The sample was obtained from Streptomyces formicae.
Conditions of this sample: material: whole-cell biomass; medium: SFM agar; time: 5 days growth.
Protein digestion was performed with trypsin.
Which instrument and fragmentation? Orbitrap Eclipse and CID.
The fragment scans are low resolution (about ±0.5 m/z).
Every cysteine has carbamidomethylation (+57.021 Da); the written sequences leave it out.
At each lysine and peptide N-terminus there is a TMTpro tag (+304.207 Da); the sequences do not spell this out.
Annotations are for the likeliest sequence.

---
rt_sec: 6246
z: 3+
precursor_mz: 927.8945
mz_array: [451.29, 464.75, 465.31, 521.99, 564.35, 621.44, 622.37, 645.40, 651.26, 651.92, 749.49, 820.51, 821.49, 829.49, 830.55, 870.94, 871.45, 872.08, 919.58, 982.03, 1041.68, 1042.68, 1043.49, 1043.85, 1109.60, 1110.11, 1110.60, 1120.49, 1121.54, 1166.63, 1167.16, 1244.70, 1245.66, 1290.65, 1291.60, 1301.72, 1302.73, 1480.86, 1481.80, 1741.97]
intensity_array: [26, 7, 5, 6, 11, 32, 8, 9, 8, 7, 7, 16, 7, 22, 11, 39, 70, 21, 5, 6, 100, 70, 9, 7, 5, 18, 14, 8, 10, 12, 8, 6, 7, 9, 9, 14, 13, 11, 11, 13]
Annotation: y1 (451.29), b6++ (464.75), y2 (564.35), y3 (621.44), y3 isotope (622.37), b3 (645.40), y10++ (651.26), y4 (749.49), y5 (820.51), y5 isotope (821.49), b5 (829.49), b5 isotope (830.55), y15++ (871.45), y6 (919.58), b17++ (982.03), b7 (1041.68), b7 isotope (1042.68), b20++ (1110.11), b21++ (1166.63), y9 (1244.70), y10 (1301.72), y10 isotope (1302.73), b12 (1480.86), b12 isotope (1481.80)
Ranked matches:
* ILNLAVIPGDGIGPEVVAQGLK (confidence 0.99)
PTMs: only the fixed ones
Chemical formula: C115[13C]14H219N27[15N]4O35
Intensity explained: 74%
Protein: 3-isopropylmalate dehydrogenase (leuB, A0A291QGM3)
Residues: 7-28
Precursor neutral mass: 2780.662 Da